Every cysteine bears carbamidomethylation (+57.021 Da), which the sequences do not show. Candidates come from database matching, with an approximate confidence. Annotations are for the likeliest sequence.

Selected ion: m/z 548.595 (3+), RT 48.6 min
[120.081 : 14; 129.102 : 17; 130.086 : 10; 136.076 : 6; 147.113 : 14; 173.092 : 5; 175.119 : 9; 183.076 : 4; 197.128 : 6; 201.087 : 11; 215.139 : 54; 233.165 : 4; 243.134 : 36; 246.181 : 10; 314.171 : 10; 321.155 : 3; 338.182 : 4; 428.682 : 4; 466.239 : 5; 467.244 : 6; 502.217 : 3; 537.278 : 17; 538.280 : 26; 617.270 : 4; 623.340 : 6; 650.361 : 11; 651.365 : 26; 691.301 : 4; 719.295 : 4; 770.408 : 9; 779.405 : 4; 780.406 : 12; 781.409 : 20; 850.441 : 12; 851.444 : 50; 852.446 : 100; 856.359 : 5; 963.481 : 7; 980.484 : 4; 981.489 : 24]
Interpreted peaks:
129.102 → y(1)-H2O
120.081 → imm(F)
147.113 → y(1)
246.181 → y(2)
130.086 → y(1)-NH3
770.408 → y(6)
623.340 → y(5)
136.076 → imm(Y)
856.359 → b(8)-H2O
428.682 → b(8)-H2O++
719.295 → b(7)-H2O
691.301 → b(12)-NH3++
502.217 → b(9)-H2O++
Putative peptide: EGGKDSYHFFTEVK (confidence 90%)
Mods: none
Elemental formula: C75H106N18O24
Monoisotopic mass: 1642.7627 Da
Matched intensity: 18%
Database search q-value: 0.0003
Source protein: 2-aminomuconic semialdehyde dehydrogenase (aldh8a1, A0A8C4E694)
Measured neutral mass: 1642.763 Da

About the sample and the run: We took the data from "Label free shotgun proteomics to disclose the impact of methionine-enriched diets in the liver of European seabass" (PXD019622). Sampled organism(s): Dicentrarchus labrax. Protease used: trypsin. Instrument = Q Exactive.